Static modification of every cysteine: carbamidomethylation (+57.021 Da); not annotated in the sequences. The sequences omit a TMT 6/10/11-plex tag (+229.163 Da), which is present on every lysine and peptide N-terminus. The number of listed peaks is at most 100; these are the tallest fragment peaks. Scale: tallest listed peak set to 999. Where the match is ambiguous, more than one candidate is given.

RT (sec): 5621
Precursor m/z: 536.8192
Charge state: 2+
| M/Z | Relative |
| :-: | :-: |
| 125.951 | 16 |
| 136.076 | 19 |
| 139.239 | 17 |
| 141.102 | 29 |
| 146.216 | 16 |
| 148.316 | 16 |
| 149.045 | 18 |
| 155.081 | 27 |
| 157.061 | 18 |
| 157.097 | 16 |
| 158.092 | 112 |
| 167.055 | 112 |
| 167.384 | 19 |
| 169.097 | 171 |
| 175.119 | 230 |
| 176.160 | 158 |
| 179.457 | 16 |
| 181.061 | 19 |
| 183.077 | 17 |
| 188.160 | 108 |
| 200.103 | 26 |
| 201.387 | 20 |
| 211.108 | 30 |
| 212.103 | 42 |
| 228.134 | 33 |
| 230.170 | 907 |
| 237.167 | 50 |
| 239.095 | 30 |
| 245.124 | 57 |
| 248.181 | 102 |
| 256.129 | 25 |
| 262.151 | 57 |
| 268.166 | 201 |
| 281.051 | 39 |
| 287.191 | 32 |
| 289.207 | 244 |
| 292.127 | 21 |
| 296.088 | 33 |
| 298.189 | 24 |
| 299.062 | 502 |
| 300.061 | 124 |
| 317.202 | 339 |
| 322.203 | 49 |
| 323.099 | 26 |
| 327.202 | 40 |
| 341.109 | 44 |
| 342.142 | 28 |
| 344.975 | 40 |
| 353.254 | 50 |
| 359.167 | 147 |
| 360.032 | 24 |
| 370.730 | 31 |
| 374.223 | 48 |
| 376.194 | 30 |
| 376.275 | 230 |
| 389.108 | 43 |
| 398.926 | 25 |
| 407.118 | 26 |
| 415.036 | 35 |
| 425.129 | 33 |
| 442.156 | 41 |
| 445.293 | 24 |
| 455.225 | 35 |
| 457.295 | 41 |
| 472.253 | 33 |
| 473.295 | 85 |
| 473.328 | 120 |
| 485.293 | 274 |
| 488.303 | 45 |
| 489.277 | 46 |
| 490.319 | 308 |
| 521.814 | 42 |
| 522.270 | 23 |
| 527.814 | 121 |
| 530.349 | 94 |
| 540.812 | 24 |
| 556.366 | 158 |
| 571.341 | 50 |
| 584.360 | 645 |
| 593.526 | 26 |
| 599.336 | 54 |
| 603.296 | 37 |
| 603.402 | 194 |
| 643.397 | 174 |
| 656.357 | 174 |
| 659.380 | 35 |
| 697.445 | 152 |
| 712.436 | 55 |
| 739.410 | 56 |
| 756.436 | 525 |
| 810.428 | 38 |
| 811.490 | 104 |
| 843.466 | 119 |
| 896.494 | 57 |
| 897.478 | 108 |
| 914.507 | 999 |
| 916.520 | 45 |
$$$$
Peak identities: 175.12 -> y_1; 262.15 -> y_2; 376.19 -> y_3; 489.28 -> y_4; 659.38 -> y_6; 756.44 -> y_7; 317.20 -> b_1; 485.29 -> b_3; 584.36 -> b_4; 697.45 -> b_5; 811.49 -> b_6; 158.09 -> y_1-NH3; 245.12 -> y_2-NH3; 359.17 -> y_3-NH3; 472.25 -> y_4-NH3; 739.41 -> y_7-NH3; 289.21 -> a_1; 457.30 -> a_3; 556.37 -> a_4; 527.81 -> prec-H2O++; 268.17 -> internal PAV; 327.20 -> internal VIN; 230.17 -> cleaved tag
Proposed peptides:
  SPAVINSR (0.99)
Modified residues: only the fixed ones; Chemical formula: C43[13C]4H82N13[15N]O14; Theoretical neutral mass: 1071.6239 Da; Matched intensity: 45%; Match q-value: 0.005; Source protein: Trypsin-2 (PRSS2, P07478); Protein positions: 115-122; Precursor neutral mass: 1071.624 Da

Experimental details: Sample origin: Homo sapiens. Recorded for this sample: material: lung tissue; clinical group: never-smoker lung adenocarcinoma without EGFR or ALK alteration; extract: tryptic peptides, high-pH reversed-phase fraction, global proteome; fraction: 17. Proteolysis was carried out with trypsin. The peptide ions were fragmented by HCD; the mass spectrometer was Q Exactive.